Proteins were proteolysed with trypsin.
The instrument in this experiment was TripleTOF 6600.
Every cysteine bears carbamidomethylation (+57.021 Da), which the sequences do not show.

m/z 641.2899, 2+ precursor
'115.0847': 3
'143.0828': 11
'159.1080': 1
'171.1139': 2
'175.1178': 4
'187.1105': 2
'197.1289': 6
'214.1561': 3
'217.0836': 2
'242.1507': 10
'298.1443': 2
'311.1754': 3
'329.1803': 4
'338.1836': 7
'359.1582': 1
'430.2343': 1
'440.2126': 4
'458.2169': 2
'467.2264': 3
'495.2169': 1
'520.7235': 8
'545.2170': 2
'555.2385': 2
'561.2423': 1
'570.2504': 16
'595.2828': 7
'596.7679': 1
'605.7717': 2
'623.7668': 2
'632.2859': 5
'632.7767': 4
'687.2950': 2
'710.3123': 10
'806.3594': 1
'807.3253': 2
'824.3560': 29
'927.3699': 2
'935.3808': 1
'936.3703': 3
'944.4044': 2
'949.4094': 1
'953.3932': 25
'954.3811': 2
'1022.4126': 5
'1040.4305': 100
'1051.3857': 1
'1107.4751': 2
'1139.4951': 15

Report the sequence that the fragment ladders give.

The uncharged mass of the precursor at m/z 641.2899 (2+) is 1280.565 Da.

The y ions, taken from the C-terminus, build up from water plus a proton (19.018):
y1 175.1178: +156.1000 = R
y2 338.1836: +163.0658 = Y
y3 467.2264: +129.0428 = E
y4 595.2828: +128.0564 = Q
y5 710.3123: +115.0295 = D
y6 824.3560: +114.0437 = N
y7 953.3932: +129.0372 = E
y8 1040.4305: +87.0373 = S
y9 1139.4951: +99.0646 = V
What remains between the final y ion and the whole peptide (MH+)? 142.08 = possibly A + A

b ions read from the N-terminal end; the starting point is a proton (1.007):
b2 143.0828: +142.0755 = possibly A + A
b3 242.1507: +99.0679 = V
b4 329.1803: +87.0296 = S
b5 458.2169: +129.0366 = E
b7 687.2950: +229.0781 = a gap (could be D + N, in either order)
b9 944.4044: +257.1094 = a gap (could be A + W, or E + Q, in either order)
b10 1107.4751: +163.0707 = Y
From the final b ion to the full peptide (MH+, water subtracted): 156.09 = R

These singly charged ions give only part of the sequence: <142.0755>VSENDQEYR.

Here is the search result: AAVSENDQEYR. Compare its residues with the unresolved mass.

AA accounts for the 142.0755 gap (calc. 142.074).
Whole peptide: calculated 1280.563 Da, measured 1280.565.

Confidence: 99%
Annotated peaks:
  115.0847 a2
  143.0828 b2
  171.1139 int(AV)
  175.1178 y1
  214.1561 a3
  217.0836 int(SE)
  242.1507 b3
  311.1754 b4-H2O
  329.1803 b4
  338.1836 y2
  440.2126 b5-H2O
  458.2169 b5
  467.2264 y3
  520.7235 y8^2
  555.2385 b6-NH3
  561.2423 y9-H2O^2
  570.2504 y9^2
  595.2828 y4
  596.7679 y10-H2O^2
  605.7717 y10^2
  632.2859 prec-H2O^2
  632.7767 prec-NH3^2
  687.2950 b7
  710.3123 y5
  807.3253 y6-NH3
  824.3560 y6
  927.3699 b9-NH3
  935.3808 y7-H2O
  936.3703 y7-NH3
  944.4044 b9
  953.3932 y7
  1022.4126 y8-H2O
  1040.4305 y8
  1107.4751 b10
  1139.4951 y9